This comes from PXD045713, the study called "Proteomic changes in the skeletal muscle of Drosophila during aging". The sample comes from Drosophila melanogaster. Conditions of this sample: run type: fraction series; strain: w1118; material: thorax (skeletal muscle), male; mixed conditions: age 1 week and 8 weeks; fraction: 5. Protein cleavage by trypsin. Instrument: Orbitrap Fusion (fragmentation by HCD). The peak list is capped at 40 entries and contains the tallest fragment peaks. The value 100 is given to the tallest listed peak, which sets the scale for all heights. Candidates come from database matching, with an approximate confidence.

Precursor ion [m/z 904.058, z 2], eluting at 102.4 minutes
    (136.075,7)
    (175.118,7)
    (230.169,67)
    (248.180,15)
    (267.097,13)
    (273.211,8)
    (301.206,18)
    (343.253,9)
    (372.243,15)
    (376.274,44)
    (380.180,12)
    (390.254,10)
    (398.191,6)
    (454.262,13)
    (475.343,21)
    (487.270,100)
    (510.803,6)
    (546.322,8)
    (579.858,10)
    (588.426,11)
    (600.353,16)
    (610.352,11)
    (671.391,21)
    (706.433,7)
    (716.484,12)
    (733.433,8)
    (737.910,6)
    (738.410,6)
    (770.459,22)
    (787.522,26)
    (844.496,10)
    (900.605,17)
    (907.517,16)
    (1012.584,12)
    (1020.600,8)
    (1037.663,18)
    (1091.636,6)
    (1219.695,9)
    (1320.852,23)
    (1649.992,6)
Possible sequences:
1) [+229.1629]-AADLAVHLAQIVK[+229.1629], firm
Formula: C77[13C]8H145N19[15N]2O21 | Protein match: Succinate--CoA ligase [ADP-forming] subunit beta, mitochondrial (ScsbetaA, Q95U38) | Location: 422-434 | Order not fixed by the main ion series: none
Fragment matches: 230.169 (cleaved tag), 273.211 (a1), 301.206 (b1), 372.243 (b2), 376.274 (y1), 454.262 (b7 2+), 475.343 (y2), 487.270 (b3), 510.803 (b8 2+), 546.322 (b9 2+), 588.426 (y3), 600.353 (b4), 610.352 (b10 2+), 671.391 (b5), 716.484 (y4), 770.459 (b6), 787.522 (y5), 900.605 (y6), 907.517 (b7), 1020.600 (b8), 1037.663 (y7), 1091.636 (b9), 1219.695 (b10), 1320.852 (y10)